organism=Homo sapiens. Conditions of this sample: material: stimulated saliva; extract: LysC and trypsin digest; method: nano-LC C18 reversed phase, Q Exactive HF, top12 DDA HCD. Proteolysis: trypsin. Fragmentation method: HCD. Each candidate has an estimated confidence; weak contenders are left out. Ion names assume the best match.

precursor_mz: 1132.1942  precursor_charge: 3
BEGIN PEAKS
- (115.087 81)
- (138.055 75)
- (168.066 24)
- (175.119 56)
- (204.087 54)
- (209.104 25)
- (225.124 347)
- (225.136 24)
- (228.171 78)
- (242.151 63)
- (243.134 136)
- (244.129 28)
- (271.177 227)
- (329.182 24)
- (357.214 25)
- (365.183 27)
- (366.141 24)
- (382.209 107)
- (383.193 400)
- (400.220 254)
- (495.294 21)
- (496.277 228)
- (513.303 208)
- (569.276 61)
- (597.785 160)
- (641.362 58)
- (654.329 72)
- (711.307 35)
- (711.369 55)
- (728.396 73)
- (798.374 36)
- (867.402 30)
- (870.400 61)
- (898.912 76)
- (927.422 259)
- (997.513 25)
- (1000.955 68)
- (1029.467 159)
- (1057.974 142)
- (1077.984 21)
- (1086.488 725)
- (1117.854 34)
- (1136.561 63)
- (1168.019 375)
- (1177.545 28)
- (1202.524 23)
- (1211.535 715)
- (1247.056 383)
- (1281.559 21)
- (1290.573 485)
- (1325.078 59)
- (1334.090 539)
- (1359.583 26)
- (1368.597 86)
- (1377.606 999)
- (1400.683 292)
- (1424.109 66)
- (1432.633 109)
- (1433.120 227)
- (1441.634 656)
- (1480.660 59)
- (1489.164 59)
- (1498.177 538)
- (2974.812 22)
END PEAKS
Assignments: 175.119: y1 +R, 711.307: y6, 867.402: y8 +GV, 569.276: y11++ +GGR, 597.785: y12++ +G, 654.329: y13++ +L, 798.374: y15++ +C[+57.0215]Q, 870.400: y17++ +GS, 898.912: y18++ +G, 927.422: y19++ +G, 1000.955: y20++ +F, 1029.467: y21++ +G, 1057.974: y22++ +G, 1086.488: y23++ +G, 1168.019: y24++ +Y, 1211.535: y25++ +S, 1247.056: y26++ +A, 1290.573: y27++ +S, 1334.090: y28++ +S, 1377.606: y29++ +S, 1441.634: y30++ +Q, 1498.177: y31++ +L, 244.129: b2 +[+43.0058]-SL, 1177.545: y12-NH3, 1077.984: y23-NH3++, 1202.524: y25-H2O++, 1281.559: y27-H2O++, 1325.078: y28-H2O++, 1368.597: y29-H2O++, 1432.633: y30-H2O++, 1433.120: y30-NH3++, 1489.164: y31-H2O++, 242.151: internal LQ, 329.182: internal LQS
Possible identities:
1) [+43.0058]-SLRLQSSSASYGGGFGGGSC[+57.0215]QLGGGRGVSTC[+57.0215]STR, probability 99%
Elemental formula: C135H220N48O51S2
Theoretical neutral mass: 3393.5538 Da
Precursor error: +2.0 ppm
Bonds covered: 23 of 33
Protein: Keratin, type I cytoskeletal 13 (KRT13, P13646)
Protein positions: 2-35
Neutral mass: 3393.561 Da